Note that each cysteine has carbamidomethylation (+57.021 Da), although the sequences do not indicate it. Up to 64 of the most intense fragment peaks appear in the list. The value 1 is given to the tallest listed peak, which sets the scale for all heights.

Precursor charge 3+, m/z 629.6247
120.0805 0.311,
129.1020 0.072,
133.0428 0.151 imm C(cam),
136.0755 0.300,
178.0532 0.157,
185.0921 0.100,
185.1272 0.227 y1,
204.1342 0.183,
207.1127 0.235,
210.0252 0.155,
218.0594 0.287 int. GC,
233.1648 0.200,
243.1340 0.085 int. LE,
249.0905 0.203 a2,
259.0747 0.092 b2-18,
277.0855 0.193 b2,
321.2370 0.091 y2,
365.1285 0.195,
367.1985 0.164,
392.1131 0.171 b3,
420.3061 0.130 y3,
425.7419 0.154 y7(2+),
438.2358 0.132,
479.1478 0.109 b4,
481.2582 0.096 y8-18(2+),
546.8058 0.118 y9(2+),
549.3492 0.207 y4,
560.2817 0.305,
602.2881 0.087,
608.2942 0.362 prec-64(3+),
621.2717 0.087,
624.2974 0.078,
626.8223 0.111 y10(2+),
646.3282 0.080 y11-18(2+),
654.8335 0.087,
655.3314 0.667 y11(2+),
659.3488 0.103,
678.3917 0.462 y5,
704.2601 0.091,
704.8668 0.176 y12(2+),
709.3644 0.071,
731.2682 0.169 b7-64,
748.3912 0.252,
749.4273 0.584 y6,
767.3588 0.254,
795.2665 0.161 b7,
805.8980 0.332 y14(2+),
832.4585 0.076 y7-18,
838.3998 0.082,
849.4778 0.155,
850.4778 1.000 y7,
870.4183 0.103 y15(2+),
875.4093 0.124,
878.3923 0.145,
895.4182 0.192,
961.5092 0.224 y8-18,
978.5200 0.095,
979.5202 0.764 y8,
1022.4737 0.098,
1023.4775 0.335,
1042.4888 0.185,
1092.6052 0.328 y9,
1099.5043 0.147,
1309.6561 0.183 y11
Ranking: {"M(ox)EDSVGCLETAEEVK(+8)R(+10)": "99%"}
Formula: C62[13C]12H125N15[15N]6O31S2
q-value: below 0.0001
Taxon: Homo sapiens
Residues whose order the peaks leave open: none

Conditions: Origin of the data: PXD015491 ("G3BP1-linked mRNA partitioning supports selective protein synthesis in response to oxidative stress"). The sample was obtained from Homo sapiens. Conditions of this sample: strain: PC-3; material: cells; extract: streptavidin pull-down of APEX-biotinylated proteins; silac mix: light empty-vector APEX control and heavy APEX-G3BP1. Proteolysis: trypsin. Fragmentation was carried out by HCD, with Orbitrap Fusion Lumos as the instrument.